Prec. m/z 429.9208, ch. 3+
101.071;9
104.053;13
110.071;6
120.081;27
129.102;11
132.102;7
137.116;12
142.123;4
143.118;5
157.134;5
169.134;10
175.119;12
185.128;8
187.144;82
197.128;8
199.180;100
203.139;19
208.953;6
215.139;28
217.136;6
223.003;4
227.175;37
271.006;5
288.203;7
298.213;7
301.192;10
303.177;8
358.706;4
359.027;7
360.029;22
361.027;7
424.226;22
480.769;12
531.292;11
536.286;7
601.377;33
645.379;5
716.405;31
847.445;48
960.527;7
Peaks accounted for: 175.119: y1+ +R, 303.177: y2+ +Q, 601.377: y5+ +GLK, 301.192: y5++, 716.405: y6+ +D, 358.706: y6++, 847.445: y7+ +M, 424.226: y7++, 960.527: y8+ +L, 480.769: y8++, 531.292: y9++ +T, 227.175: b2+ +LL, 199.180: a2+, 187.144: internal LT-CO, 197.128: internal LT-H2O, 215.139: internal LT, 101.071: imm(Q), 104.053: imm(M)
Match: LLTLMDGLKQR, probability 99%
Monoisotopic mass: 1286.7380 Da
Precursor error: +2.0 ppm
Backbone bonds with an ion: 7 of 10
From protein: Transitional endoplasmic reticulum ATPase (VCP, P55072)
Location: 328-338
Species: Homo sapiens
Order not fixed by the main ion series: G7-K9

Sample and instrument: Species sampled: Homo sapiens. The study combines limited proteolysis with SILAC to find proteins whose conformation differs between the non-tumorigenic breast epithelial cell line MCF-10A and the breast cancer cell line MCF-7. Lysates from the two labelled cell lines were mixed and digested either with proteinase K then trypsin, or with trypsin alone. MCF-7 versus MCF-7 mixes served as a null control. The method of fragmentation was HCD.